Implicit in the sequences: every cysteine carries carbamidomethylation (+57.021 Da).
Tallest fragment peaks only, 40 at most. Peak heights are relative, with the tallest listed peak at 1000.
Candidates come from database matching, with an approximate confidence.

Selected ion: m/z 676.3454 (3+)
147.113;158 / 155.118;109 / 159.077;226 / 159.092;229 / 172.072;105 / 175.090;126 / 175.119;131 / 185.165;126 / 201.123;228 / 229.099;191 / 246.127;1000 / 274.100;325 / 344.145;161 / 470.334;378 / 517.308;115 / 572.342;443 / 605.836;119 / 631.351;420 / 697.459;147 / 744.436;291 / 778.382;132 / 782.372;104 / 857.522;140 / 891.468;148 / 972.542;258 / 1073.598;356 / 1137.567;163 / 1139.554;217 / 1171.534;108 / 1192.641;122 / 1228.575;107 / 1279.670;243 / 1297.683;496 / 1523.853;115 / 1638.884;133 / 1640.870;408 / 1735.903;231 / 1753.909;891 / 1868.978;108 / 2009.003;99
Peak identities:
175.119: y1 +R
517.308: y4 +TIQ
631.351: y5 +N
744.436: y6 +I
857.522: y7 +I
972.542: y8 +D
1073.598: y9 +T
605.836: y10^2+ +H
1297.683: y11 +S
1523.853: y13 +LI
1638.884: y14 +D
1753.909: y15 +D
1192.641: y10-H2O
1279.670: y11-H2O
1735.903: y15-H2O
246.127: a2
201.123: int. IS
344.145: int. LDD
Shortlist:
* CLDDLISHTDIINTIQR [0.99]
Monoisotopic mass: 2026.0153 Da
From protein: Activator 1 subunit 5 (NEMVEDRAFT_v1g166542, A7S523)
Protein's organism: Nematostella vectensis

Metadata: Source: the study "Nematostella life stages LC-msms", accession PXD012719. Sample from Nematostella vectensis. The protein sample was treated with trypsin for digestion. Tandem mass spectra were obtained on Q Exactive. These are deconvoluted peaks, so an ion of higher charge, the precursor included, can appear at its 1+ m/z.